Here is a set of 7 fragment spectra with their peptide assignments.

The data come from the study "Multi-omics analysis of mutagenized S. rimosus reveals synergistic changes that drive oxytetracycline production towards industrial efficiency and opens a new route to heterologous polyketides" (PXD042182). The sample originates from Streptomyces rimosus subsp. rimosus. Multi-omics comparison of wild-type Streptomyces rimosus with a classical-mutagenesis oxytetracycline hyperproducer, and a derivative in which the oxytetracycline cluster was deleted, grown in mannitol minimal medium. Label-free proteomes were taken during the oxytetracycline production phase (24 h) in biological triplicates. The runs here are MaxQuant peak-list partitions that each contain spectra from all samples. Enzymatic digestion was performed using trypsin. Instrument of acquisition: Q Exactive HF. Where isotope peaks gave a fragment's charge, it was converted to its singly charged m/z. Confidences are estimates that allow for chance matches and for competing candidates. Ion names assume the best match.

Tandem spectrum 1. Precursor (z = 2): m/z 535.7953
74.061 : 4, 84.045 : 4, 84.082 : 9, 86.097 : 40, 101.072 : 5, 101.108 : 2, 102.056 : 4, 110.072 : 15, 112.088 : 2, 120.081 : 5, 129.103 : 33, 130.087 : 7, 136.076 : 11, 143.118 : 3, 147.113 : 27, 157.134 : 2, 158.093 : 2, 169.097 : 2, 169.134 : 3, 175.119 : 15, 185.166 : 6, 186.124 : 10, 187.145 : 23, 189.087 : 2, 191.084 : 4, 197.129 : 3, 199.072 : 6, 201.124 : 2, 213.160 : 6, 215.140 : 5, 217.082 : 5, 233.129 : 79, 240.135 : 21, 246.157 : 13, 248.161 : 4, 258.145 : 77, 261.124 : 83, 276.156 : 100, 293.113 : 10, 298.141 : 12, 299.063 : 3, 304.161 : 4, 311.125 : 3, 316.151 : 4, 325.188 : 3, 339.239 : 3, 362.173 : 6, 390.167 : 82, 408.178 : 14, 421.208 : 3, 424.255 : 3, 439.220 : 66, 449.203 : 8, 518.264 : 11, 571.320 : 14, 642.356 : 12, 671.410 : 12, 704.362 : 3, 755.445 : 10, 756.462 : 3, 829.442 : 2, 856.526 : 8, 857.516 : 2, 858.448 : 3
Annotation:
* 175.119 = y1 +R
* 246.157 = y2 +A
* 571.320 = y5 +PLD
* 642.356 = y6 +A
* 755.445 = y7 +L
* 217.082 = b2 +DT
* 316.151 = b3 +V
* 158.093 = y1-17
* 199.072 = b2-18
* 298.141 = b3-18
* 189.087 = a2
* 74.061 = immonium T
* 86.097 = immonium L/I
* 112.088 = immonium R-17
Suggested sequence: DTVLAPLDAR
Confidence in the match: 90%
Intensity explained: 15%
Residues the ladder does not order: D1-T2, P6-D8

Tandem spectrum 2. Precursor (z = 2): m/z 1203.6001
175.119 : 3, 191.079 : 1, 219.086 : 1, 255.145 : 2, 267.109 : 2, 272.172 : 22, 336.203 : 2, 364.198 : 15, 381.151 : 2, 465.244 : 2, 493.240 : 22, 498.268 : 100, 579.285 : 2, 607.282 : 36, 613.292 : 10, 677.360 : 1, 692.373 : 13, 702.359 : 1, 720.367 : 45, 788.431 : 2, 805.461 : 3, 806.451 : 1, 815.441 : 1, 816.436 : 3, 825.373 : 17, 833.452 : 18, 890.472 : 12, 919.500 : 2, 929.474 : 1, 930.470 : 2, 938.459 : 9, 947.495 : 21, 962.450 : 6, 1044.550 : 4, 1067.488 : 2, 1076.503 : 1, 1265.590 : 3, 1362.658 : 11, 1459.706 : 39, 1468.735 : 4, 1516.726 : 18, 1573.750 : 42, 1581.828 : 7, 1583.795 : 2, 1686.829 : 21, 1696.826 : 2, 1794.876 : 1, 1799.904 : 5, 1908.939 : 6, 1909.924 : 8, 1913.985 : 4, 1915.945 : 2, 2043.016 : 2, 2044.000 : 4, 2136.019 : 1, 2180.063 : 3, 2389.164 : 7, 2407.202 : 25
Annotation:
* 175.119 = y1 +R
* 272.172 = y2 +P
* 498.268 = y4 +PE
* 613.292 = y5 +D
* 825.373 = y7 +PD
* 938.459 = y8 +L
* 1265.590 = y11 +PTE
* 1362.658 = y12 +P
* 1459.706 = y13 +P
* 1516.726 = y14 +G
* 1573.750 = y15 +G
* 1686.829 = y16 +L
* 1799.904 = y17 +L
* 2043.016 = y19 +EN
* 2180.063 = y20 +H
* 364.198 = b3 +(ac)-AIH
* 493.240 = b4 +E
* 607.282 = b5 +N
* 720.367 = b6 +L
* 833.452 = b7 +L
* 890.472 = b8 +G
* 947.495 = b9 +G
* 1044.550 = b10 +P
* 1468.735 = b14
* 1581.828 = b15 +L
* 1908.939 = b18 +PDD
* 255.145 = y2-17
* 702.359 = b6-18
* 815.441 = b7-18
* 930.470 = b9-17
* 336.203 = a3
* 465.244 = a4
* 579.285 = a5
* 692.373 = a6
* 805.461 = a7
* 919.500 = a9
* 267.109 = internal HE
* 381.151 = internal HEN
Suggested sequence: (ac)-AIHENLLGGPPPTELPDDPEPR
Confidence in the match: 99%
Intensity explained: 88%
Residues the ladder does not order: A1-I2, P12-E14, P16-D17, P19-E20

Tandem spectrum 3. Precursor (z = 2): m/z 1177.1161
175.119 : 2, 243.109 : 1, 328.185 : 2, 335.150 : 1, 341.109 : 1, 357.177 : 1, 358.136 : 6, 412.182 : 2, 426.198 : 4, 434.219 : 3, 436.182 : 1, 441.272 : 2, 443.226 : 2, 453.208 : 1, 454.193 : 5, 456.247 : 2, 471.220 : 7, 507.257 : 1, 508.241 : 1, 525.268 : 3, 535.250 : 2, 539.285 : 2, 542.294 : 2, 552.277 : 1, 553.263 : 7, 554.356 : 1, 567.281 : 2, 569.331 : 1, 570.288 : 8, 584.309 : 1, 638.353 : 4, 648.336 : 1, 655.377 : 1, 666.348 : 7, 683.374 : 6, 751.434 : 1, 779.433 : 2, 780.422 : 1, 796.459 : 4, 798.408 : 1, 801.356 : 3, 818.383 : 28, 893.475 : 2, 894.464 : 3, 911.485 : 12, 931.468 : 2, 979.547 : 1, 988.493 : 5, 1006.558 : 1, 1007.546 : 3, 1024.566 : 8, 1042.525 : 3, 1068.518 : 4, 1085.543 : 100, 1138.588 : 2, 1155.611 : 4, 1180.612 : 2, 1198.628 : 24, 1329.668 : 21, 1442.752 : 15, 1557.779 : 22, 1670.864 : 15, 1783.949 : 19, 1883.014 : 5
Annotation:
* 175.119 = y1 +R
* 335.150 = y2 +C(cam)
* 434.219 = y3 +V
* 818.383 = y7
* 931.468 = y8 +L
* 988.493 = y9 +G
* 1085.543 = y10 +P
* 1198.628 = y11 +L
* 1329.668 = y12 +M
* 1442.752 = y13 +L
* 1557.779 = y14 +D
* 1670.864 = y15 +L
* 1783.949 = y16 +L
* 1883.014 = y17 +V
* 243.109 = b3 +NGA
* 358.136 = b4 +D
* 471.220 = b5 +L
* 570.288 = b6 +V
* 683.374 = b7 +L
* 796.459 = b8 +L
* 911.485 = b9 +D
* 1024.566 = b10 +L
* 1155.611 = b11 +M
* 801.356 = y7-17
* 1068.518 = y10-17
* 1180.612 = y11-18
* 341.109 = b4-17
* 453.208 = b5-18
* 454.193 = b5-17
* 552.277 = b6-18
* 553.263 = b6-17
* 666.348 = b7-17
* 779.433 = b8-17
* 893.475 = b9-18
* 894.464 = b9-17
* 1006.558 = b10-18
* 1007.546 = b10-17
* 1138.588 = b11-17
* 443.226 = a5
* 542.294 = a6
* 655.377 = a7
* 328.185 = internal DLV
* 357.177 = internal GADL
* 441.272 = internal DLVL
Suggested sequence: NGADLVLLDLMLPGLPGTEVC(cam)R
Confidence in the match: 99%
Intensity explained: 91%
Residues the ladder does not order: N1-A3, P16-E19

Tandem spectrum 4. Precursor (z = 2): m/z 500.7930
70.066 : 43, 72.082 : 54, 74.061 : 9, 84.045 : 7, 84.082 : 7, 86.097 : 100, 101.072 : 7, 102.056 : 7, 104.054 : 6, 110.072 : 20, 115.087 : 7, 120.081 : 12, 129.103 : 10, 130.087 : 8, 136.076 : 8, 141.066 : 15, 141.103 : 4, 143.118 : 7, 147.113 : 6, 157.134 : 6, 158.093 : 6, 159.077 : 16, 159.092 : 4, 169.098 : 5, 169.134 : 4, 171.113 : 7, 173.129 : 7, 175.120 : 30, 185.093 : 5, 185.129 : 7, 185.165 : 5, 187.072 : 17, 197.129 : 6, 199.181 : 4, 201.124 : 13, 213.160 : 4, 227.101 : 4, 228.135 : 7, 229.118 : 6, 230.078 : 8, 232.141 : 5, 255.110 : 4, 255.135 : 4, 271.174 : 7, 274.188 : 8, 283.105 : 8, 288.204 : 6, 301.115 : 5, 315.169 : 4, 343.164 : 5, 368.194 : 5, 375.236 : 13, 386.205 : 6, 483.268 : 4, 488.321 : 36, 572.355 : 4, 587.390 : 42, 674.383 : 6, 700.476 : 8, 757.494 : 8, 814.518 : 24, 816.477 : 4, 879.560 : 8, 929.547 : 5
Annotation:
* 175.120 = y1 +R
* 288.204 = y2 +L
* 375.236 = y3 +S
* 488.321 = y4 +L
* 587.390 = y5 +V
* 700.476 = y6 +L
* 757.494 = y7 +G
* 814.518 = y8 +G
* 929.547 = y9 +D
* 187.072 = b2 +AD
* 301.115 = b4 +GG
* 158.093 = y1-17
* 283.105 = b4-18
* 159.077 = a2
* 143.118 = internal GL-28
* 171.113 = internal GL
* 173.129 = internal LS-28
* 185.165 = internal LV-28
* 201.124 = internal LS
* 213.160 = internal LV
* 228.135 = internal GGL
* 230.078 = internal DGG
* 343.164 = internal DGGL
* 72.082 = immonium V
* 86.097 = immonium L/I
Suggested sequence: ADGGLVLSLR
Confidence in the match: 99%
Intensity explained: 60%
Residues the ladder does not order: none

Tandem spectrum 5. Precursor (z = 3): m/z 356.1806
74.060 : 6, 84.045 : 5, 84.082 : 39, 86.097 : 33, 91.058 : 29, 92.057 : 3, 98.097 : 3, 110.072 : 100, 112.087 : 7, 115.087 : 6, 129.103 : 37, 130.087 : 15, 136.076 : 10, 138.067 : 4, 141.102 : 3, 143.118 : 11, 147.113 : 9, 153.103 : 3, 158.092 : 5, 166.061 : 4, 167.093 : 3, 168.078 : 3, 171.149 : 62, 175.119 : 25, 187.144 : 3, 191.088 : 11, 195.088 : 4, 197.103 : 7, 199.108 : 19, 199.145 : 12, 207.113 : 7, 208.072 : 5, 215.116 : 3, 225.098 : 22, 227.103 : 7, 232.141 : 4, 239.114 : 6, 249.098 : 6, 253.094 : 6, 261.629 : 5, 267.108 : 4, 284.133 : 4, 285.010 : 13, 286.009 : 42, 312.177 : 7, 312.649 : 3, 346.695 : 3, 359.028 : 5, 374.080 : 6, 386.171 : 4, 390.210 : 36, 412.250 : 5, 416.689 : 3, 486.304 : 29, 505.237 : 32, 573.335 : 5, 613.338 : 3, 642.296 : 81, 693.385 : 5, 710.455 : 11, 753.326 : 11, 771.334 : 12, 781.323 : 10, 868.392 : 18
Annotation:
* 175.119 = y1 +R
* 232.141 = y2 +G
* 390.210 = y4 +GT
* 505.237 = y5 +D
* 642.296 = y6 +H
* 771.334 = y7 +E
* 386.171 = y7^2
* 868.392 = y8 +P
* 199.145 = b2 +VV
* 158.092 = y1-17
* 215.116 = y2-17
* 312.649 = y6-18^2
* 753.326 = y7-18
* 171.149 = a2
* 199.108 = internal PE-28
* 225.098 = internal HD-28
* 227.103 = internal PE
* 239.114 = internal EH-28
* 249.098 = internal EH-18
* 253.094 = internal HD
* 267.108 = internal EH
* 74.060 = immonium T
* 84.045 = immonium E-18
* 110.072 = immonium H
* 112.087 = immonium R-17
Suggested sequence: VVPEHDGTGR
Confidence in the match: 99%
Intensity explained: 55%
Residues the ladder does not order: G7-T8

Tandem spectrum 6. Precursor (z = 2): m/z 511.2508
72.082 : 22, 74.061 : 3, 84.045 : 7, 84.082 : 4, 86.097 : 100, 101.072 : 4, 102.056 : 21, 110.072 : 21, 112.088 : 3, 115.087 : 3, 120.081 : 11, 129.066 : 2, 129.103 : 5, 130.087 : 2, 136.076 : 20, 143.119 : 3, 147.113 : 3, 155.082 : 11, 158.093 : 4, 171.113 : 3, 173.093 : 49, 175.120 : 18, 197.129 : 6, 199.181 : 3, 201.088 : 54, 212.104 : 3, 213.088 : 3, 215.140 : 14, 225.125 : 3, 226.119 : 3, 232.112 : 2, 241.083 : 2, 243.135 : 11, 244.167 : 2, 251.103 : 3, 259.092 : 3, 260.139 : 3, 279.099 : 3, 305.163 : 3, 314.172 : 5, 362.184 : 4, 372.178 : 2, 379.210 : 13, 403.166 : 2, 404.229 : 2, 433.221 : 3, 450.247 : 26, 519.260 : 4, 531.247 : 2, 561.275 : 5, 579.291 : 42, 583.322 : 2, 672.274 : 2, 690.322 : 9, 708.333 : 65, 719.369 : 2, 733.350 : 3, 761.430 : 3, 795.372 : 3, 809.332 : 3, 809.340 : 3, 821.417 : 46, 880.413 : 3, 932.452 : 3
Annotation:
* 175.120 = y1 +R
* 379.210 = y3 +GF
* 450.247 = y4 +A
* 579.291 = y5 +E
* 708.333 = y6 +E
* 821.417 = y7 +I
* 201.088 = b2 +AE
* 314.172 = b3 +I
* 158.093 = y1-17
* 305.163 = y2-17
* 362.184 = y3-17
* 433.221 = y4-17
* 561.275 = y5-18
* 690.322 = y6-18
* 932.452 = y8-18
* 173.093 = a2
* 101.072 = internal AG-28
* 129.066 = internal AG
* 215.140 = internal EI-28
* 225.125 = internal EI-18
* 241.083 = internal EE-18
* 243.135 = internal EI
* 259.092 = internal EE
* 372.178 = internal EIE
* 84.045 = immonium E-18
* 86.097 = immonium L/I
* 102.056 = immonium E
* 112.088 = immonium R-17
* 120.081 = immonium F
Suggested sequence: AEIEEAGFR
Confidence in the match: 99%
Intensity explained: 76%
Residues the ladder does not order: A1-E2, G7-F8

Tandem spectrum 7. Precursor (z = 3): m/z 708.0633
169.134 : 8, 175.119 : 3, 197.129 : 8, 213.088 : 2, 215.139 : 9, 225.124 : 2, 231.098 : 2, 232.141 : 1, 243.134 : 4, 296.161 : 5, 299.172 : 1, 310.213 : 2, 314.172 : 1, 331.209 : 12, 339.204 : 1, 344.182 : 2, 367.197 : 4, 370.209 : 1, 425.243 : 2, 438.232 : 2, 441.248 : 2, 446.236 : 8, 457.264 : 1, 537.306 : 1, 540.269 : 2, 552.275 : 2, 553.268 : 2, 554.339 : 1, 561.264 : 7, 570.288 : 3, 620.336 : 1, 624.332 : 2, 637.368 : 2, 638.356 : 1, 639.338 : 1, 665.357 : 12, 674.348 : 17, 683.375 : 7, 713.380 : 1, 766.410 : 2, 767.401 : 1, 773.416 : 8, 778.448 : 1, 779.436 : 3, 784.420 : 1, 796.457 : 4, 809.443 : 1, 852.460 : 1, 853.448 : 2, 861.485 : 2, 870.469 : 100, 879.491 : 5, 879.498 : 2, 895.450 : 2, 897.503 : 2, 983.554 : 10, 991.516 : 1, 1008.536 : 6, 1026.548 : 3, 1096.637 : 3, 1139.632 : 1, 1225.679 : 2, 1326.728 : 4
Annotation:
* 175.119 = y1 +R
* 232.141 = y2 +G
* 331.209 = y3 +V
* 446.236 = y4 +D
* 561.264 = y5 +D
* 674.348 = y6 +L
* 773.416 = y7 +V
* 870.469 = y8 +P
* 983.554 = y9 +L
* 1096.637 = y10 +L
* 1225.679 = y11 +E
* 1326.728 = y12 +T
* 243.134 = b2 +EI
* 314.172 = b3 +A
* 570.288 = b6 +AAN
* 683.375 = b7 +L
* 796.457 = b8 +L
* 897.503 = b9 +T
* 1026.548 = b10 +E
* 1139.632 = b11 +L
* 852.460 = y8-18
* 853.448 = y8-17
* 225.124 = b2-18
* 296.161 = b3-18
* 367.197 = b4-18
* 438.232 = b5-18
* 552.275 = b6-18
* 553.268 = b6-17
* 665.357 = b7-18
* 778.448 = b8-18
* 779.436 = b8-17
* 879.491 = b9-18
* 1008.536 = b10-18
* 215.139 = a2
* 169.134 = internal PV-28
* 197.129 = internal PV
* 213.088 = internal TE-18
* 231.098 = internal TE
* 299.172 = internal ANL
* 310.213 = internal LPV
* 344.182 = internal LTE
* 370.209 = internal AANL
* 425.243 = internal PVLD
* 457.264 = internal LLTE
* 540.269 = internal PVLDD
* 639.338 = internal PVLDDV
Suggested sequence: EIAAANLLTELLPVLDDVGR
Confidence in the match: 99%
Intensity explained: 92%
Residues the ladder does not order: E1-I2, A4-N6